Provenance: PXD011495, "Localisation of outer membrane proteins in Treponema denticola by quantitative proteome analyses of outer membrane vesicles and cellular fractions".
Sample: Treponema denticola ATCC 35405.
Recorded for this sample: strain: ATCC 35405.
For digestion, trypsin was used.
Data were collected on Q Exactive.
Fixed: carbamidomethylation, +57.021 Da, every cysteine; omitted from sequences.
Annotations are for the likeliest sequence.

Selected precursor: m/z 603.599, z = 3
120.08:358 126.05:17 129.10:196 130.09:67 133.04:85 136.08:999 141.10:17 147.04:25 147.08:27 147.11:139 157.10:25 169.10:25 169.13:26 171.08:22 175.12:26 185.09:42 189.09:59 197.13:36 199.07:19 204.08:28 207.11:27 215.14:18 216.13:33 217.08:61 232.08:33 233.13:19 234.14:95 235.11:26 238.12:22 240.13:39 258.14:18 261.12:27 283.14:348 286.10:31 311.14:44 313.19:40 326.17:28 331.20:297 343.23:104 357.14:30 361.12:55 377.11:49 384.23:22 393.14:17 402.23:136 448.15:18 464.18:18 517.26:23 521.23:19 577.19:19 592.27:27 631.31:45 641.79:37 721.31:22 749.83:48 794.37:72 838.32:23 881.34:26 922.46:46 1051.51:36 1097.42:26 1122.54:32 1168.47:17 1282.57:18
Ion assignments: 147.11 is y1, 234.14 is y2, 331.20 is y3, 402.23 is y4, 517.26 is y5, 631.31 is y6, 794.37 is y7, 922.46 is y8, 1051.51 is y9, 1122.54 is y10, 1282.57 is y11, 641.79 is y11^2, 749.83 is y13^2, 311.14 is b2, 129.10 is y1-H2O, 130.09 is y1-NH3, 216.13 is y2-H2O, 313.19 is y3-H2O, 157.10 is y3-H2O^2, 384.23 is y4-H2O, 283.14 is a2, 141.10 is internal AP-CO, 169.10 is internal AP, 185.09 is internal PS, 189.09 is internal SE-CO, 199.07 is internal SE-H2O, 204.08 is internal CA-CO, 207.11 is internal FS-CO, 217.08 is internal SE, 232.08 is internal CA, 235.11 is internal FS, 240.13 is internal EK-H2O, 258.14 is internal EK, 361.12 is internal ECA, 377.11 is internal SEC, 393.14 is internal YND, 448.15 is internal SECA, 464.18 is internal YNDA, 521.23 is internal KYND, 120.08 is immonium F, 133.04 is immonium C(cam), 136.08 is immonium Y
ID: YFSECAEKYNDAPSK (99%)
PTMs: only the fixed ones | Molecular formula: C79H113N19O28S | Intensity explained: 86% | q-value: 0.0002 | Protein match: Adenylate/guanylate cyclase catalytic domain protein (TDE_0401, Q73QP2) | Position in protein: 756-770 | Taxon: Treponema denticola